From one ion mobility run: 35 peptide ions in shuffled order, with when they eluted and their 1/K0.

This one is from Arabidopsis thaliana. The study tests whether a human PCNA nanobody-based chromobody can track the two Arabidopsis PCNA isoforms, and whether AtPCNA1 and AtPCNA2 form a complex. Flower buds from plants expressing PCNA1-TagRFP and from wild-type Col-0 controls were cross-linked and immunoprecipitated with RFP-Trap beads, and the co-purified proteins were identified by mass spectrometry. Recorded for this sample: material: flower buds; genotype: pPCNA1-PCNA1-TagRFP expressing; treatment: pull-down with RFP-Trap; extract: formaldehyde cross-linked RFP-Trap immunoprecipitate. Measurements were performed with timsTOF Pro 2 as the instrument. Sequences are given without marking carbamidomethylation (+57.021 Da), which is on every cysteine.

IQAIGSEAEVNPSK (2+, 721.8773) RT 22.5 min; 1/K0 = 0.978
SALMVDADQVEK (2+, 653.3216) RT 30.3 min; 1/K0 = 0.924
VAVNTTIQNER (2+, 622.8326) RT 17.0 min; 1/K0 = 0.907
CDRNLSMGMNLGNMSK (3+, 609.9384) RT 38.0 min; 1/K0 = 0.795
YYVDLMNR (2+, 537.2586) RT 38.3 min; 1/K0 = 0.870
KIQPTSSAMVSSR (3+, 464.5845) RT 14.4 min; 1/K0 = 0.768
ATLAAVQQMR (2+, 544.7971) RT 25.4 min; 1/K0 = 0.824
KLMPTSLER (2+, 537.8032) RT 21.7 min; 1/K0 = 0.846
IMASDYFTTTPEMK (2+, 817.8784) RT 48.7 min; 1/K0 = 1.031
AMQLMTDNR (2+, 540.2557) RT 22.8 min; 1/K0 = 0.844
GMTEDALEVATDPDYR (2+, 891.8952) RT 47.3 min; 1/K0 = 1.077
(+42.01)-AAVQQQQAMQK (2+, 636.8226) RT 15.4 min; 1/K0 = 0.925
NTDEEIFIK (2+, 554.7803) RT 33.7 min; 1/K0 = 0.847
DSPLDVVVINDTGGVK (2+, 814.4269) RT 60.5 min; 1/K0 = 1.025
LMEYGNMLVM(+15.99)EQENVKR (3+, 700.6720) RT 43.9 min; 1/K0 = 0.902
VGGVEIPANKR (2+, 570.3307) RT 16.4 min; 1/K0 = 0.917
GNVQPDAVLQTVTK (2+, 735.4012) RT 44.8 min; 1/K0 = 0.984
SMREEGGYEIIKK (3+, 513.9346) RT 17.2 min; 1/K0 = 0.810
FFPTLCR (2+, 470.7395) RT 43.0 min; 1/K0 = 0.802
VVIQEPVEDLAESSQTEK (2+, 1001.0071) RT 45.0 min; 1/K0 = 1.136
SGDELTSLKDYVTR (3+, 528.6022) RT 44.7 min; 1/K0 = 0.787
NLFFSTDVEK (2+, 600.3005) RT 49.8 min; 1/K0 = 0.920
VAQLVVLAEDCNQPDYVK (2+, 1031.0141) RT 53.9 min; 1/K0 = 1.169
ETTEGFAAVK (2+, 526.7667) RT 20.6 min; 1/K0 = 0.827
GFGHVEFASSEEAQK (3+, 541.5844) RT 25.2 min; 1/K0 = 0.835
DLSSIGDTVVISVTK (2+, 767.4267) RT 65.9 min; 1/K0 = 1.023
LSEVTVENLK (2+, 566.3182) RT 30.9 min; 1/K0 = 0.874
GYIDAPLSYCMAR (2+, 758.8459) RT 50.0 min; 1/K0 = 1.009
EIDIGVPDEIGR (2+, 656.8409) RT 50.2 min; 1/K0 = 0.921
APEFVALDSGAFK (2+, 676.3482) RT 56.5 min; 1/K0 = 0.924
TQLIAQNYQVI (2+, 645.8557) RT 56.6 min; 1/K0 = 0.936
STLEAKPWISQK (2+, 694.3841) RT 27.5 min; 1/K0 = 1.022
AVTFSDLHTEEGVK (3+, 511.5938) RT 29.9 min; 1/K0 = 0.788
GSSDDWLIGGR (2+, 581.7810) RT 42.3 min; 1/K0 = 0.856
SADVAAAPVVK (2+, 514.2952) RT 19.7 min; 1/K0 = 0.817